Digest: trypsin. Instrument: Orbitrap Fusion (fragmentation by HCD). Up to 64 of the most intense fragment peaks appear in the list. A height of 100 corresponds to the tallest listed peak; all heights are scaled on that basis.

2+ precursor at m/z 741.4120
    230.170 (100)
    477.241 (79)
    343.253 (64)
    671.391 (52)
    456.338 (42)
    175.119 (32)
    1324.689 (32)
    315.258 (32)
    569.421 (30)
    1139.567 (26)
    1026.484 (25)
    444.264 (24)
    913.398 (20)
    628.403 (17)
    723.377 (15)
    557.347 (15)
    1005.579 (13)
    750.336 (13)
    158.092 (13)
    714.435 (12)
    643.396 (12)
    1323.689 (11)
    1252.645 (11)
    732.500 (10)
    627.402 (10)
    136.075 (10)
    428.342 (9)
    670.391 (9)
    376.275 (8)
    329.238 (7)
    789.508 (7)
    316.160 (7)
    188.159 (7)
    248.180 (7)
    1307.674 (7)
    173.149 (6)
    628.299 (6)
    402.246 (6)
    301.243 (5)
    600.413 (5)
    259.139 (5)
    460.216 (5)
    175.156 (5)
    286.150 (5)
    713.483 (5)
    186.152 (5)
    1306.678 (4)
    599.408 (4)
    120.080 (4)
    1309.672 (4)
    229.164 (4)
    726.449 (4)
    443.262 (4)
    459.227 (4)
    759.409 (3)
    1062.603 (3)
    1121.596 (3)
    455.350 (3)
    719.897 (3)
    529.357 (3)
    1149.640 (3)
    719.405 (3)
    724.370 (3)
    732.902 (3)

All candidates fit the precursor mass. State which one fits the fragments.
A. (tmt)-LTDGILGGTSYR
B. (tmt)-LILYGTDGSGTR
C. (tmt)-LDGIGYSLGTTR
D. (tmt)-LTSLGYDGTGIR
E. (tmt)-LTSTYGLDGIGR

Option B, (tmt)-LILYGTDGSGTR.

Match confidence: 0.99
Fragment assignments: imm(Y) (136.075); y1-NH3 (158.092); y1 (175.119); intact tag (230.170); y2-NH3 (259.139); a1 (315.258); y3-NH3 (316.160); b1 (343.253); a2 (428.342); b2 (456.338); y5-H2O (459.227); y5-NH3 (460.216); y5 (477.241); b3 (569.421); parent-NH3(2+) (732.902); y8 (750.336); b5 (789.508); y9 (913.398); b7 (1005.579); y10 (1026.484); b8 (1062.603); y11 (1139.567); b9 (1149.640)